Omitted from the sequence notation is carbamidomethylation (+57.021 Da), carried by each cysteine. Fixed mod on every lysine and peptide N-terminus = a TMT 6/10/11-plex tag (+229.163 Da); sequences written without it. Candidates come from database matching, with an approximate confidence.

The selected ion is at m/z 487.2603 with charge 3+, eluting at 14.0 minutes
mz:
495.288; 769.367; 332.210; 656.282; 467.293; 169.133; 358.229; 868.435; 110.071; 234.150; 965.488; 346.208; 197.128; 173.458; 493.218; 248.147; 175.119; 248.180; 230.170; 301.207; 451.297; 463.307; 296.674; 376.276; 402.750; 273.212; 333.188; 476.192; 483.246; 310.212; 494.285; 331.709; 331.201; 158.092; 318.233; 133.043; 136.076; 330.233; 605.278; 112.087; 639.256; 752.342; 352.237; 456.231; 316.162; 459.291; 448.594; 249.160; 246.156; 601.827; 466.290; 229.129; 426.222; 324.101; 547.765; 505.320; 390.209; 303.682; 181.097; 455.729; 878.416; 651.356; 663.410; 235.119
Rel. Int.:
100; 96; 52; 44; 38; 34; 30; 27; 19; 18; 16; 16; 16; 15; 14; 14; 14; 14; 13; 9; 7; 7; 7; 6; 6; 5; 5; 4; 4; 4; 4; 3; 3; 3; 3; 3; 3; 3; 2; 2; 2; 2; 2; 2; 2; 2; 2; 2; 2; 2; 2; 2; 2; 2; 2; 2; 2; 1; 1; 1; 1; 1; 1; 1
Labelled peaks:
- 175.12: y1+
- 246.16: y2+
- 333.19: y3+
- 493.22: y4+
- 656.28: y5+
- 769.37: y6+
- 868.44: y7+
- 965.49: y8+
- 483.25: y8++
- 301.21: b1+
- 358.23: b2+
- 495.29: b3+
- 248.15: b3++
- 296.67: b4++
- 346.21: b5++
- 402.75: b6++
- 158.09: y1-NH3+
- 229.13: y2-NH3+
- 316.16: y3-NH3+
- 476.19: y4-NH3+
- 639.26: y5-NH3+
- 752.34: y6-NH3+
- 273.21: a1+
- 330.23: a2+
- 467.29: a3+
- 169.13: int PV-CO
- 197.13: int PV
- 235.12: int HP
- 310.21: int PVL
- 324.10: int YC
- 110.07: immonium H
- 112.09: immonium R-NH3
- 133.04: immonium C(cam)
- 136.08: immonium Y
- 230.17: whole tag
Best candidate: AGHPVLYCSAR
ID confidence: near certain
Modified residues: only the fixed ones | Formula: C61[13C]4H103N18[15N]O17S | Error: -0.9 ppm | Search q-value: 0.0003 | Species: Homo sapiens | Neutral mass: 1458.759 Da

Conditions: Species sampled: Homo sapiens. Conditions of this sample: material: sperm from semen; clinical group: normal. The proteins had been digested by trypsin. How were the spectra acquired? On Orbitrap Fusion, using HCD.